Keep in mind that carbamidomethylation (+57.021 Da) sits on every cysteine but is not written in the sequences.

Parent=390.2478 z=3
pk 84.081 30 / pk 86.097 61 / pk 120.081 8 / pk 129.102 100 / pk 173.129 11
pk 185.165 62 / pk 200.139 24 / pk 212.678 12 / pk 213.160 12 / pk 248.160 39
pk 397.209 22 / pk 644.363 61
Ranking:
1) VLLAKPAIDTK [probable, 90%]
Mods: none
Calculated mass: 1167.7227 Da
Mass error: -1.0 ppm
Bond coverage: 3 of 10
Precursor neutral mass: 1167.722 Da
Ions assigned:
* 84.081 = immonium K-NH3
* 86.097 = immonium L/I
* 129.102 = y_1-H2O+
* 185.165 = a_2+
* 200.139 = internal-AK
* 213.160 = b_2+
* 248.160 = y_2+
* 397.209 = internal-PAID
* 644.363 = y_6+

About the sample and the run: Sample from Microbacterium sp. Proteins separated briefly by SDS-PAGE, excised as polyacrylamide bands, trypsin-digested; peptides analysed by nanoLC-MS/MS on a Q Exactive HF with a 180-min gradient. Sample details: strain: Viu2A. Protein digestion was performed with trypsin. Which instrument? Q Exactive HF.